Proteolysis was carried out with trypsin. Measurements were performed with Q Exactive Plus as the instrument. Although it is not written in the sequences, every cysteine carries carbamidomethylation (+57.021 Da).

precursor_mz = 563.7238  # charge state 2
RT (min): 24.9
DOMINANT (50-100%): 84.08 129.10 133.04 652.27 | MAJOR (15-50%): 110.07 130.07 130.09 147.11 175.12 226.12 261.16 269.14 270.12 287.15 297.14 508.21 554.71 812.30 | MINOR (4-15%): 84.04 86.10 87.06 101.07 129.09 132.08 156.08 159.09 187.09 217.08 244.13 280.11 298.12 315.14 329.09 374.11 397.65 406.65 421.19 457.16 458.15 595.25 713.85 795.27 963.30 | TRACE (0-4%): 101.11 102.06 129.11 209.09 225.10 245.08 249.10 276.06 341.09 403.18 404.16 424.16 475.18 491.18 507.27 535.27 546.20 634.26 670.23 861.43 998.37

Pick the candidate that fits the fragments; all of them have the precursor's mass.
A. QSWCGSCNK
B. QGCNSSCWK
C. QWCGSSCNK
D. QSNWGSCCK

QWCGSSCNK (C).

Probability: 0.99
Peak annotations:
84.04 immonium Q-NH3
84.08 immonium K-NH3
87.06 immonium N
101.07 a1
101.11 immonium K
129.10 y1-H2O
130.09 y1-NH3
133.04 immonium C(cam)
147.11 y1
159.09 immonium W
244.13 y2-NH3
261.16 y2
287.15 a2
297.14 b2-H2O
298.12 b2-NH3
315.14 b2
397.65 y7-H2O++
403.18 y3-H2O
404.16 y3-NH3
406.65 y7++
421.19 y3
457.16 b3-H2O
458.15 b3-NH3
475.18 b3
491.18 y8-NH3++
508.21 y4
554.71 precursor-H2O++
595.25 y5
634.26 y6-H2O
652.27 y6
795.27 y7-NH3
812.30 y7
963.30 b8-NH3
998.37 y8